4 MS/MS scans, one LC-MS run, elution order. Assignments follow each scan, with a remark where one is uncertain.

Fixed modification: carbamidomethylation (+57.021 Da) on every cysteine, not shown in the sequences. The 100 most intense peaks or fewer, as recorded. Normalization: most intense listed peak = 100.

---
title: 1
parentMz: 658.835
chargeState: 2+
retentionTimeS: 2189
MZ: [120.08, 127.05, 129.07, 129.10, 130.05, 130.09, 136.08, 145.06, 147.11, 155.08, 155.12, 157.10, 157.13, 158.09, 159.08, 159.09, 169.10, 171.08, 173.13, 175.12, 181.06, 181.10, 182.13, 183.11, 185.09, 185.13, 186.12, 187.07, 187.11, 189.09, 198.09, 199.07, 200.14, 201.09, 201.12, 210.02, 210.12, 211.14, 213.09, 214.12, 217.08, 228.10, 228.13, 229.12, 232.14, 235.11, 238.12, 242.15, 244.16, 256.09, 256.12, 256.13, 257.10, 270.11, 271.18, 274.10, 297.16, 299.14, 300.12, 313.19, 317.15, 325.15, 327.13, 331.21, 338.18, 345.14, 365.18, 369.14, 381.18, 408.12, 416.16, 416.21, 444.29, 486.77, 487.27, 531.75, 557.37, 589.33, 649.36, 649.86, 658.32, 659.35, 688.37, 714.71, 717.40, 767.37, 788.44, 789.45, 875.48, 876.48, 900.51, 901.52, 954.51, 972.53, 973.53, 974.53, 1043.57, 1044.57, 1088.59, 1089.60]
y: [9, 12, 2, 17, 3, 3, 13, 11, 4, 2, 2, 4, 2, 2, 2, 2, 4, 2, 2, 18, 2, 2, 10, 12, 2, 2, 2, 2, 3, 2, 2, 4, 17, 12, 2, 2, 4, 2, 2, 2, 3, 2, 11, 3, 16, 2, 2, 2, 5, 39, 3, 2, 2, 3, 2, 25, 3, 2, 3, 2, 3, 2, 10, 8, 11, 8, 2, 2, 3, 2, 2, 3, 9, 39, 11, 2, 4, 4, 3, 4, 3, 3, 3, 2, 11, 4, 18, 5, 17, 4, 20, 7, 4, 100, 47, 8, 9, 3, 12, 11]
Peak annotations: no ion series assigned
Putative IDs: no reliable match

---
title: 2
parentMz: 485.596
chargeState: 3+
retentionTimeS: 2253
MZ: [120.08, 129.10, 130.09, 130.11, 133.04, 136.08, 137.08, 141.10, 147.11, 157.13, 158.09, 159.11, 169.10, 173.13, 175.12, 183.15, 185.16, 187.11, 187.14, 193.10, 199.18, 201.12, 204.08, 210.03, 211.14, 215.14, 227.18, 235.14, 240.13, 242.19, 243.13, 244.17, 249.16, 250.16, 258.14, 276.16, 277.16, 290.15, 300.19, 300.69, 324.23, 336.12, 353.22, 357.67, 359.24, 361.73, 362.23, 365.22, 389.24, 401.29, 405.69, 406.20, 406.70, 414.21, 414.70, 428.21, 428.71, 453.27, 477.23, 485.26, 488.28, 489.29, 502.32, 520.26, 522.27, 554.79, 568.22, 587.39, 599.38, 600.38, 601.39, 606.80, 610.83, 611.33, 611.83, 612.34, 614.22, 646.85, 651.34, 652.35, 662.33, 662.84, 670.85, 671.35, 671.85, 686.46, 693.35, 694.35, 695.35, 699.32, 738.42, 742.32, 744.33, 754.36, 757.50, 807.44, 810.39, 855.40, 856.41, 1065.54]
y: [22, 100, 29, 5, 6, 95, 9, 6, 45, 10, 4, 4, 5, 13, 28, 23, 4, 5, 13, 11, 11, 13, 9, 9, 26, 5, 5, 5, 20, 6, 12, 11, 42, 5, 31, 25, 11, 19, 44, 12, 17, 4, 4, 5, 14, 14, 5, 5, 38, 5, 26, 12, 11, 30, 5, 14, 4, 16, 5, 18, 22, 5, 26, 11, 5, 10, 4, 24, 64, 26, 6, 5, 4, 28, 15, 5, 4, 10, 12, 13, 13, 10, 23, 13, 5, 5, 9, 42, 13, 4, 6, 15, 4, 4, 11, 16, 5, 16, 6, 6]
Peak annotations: no ion series assigned
Putative IDs: no confident match

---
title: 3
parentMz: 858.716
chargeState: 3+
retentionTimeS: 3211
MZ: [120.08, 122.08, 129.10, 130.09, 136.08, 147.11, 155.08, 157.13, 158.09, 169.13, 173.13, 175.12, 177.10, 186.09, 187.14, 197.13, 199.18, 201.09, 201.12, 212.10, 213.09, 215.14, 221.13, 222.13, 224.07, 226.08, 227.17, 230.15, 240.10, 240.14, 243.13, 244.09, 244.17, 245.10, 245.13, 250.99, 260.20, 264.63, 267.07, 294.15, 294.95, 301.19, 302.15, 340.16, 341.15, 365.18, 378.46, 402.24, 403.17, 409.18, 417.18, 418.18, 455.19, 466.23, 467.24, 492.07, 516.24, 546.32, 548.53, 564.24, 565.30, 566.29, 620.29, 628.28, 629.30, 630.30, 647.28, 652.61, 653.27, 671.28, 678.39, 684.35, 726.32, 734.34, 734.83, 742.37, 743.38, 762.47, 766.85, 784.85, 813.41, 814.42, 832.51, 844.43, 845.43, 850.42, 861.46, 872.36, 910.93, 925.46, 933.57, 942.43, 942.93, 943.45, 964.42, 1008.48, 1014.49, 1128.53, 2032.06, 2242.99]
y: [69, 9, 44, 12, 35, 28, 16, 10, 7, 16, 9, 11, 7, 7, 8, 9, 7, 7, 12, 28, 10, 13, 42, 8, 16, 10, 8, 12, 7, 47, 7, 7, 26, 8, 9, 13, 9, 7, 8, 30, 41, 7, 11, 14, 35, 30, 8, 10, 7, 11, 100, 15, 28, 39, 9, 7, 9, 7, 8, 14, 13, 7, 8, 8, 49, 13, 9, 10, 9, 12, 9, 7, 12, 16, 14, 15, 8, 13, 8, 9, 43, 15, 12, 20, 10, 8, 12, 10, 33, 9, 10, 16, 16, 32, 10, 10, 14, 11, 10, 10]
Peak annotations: no ion series assigned
Putative IDs: no confident match

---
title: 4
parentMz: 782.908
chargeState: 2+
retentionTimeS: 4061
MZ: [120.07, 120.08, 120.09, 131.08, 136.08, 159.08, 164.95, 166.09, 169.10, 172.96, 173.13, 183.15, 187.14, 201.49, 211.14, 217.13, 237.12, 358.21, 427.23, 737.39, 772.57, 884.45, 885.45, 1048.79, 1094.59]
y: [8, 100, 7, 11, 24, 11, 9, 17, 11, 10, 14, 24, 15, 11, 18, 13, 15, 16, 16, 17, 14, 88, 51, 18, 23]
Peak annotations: no ion series assigned
Putative IDs: none found

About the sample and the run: The study covers Homo sapiens and Mus musculus. The study develops and quality-controls protocols for separating extracellular vesicles from human and mouse brain tissue and from human cerebrospinal fluid, characterising them biophysically and by proteomics. This deposited run covers the proteome of extracellular vesicles isolated from human cerebrospinal fluid. CSF EVs isolated with MagCapture Exosome Isolation Kit PS; short SDS-PAGE run, in-gel trypsin digestion; NanoAcquity nanoLC on Magic C18AQ, 60 min gradient; Q Exactive positive ESI, top-10 DDA HCD. Sample details: material: cerebrospinal fluid extracellular vesicles; extract: phosphatidylserine affinity capture (MagCapture), in-gel digestion. The proteins had been digested by trypsin. Instrument used: Q Exactive HF. Fragmentation used: HCD.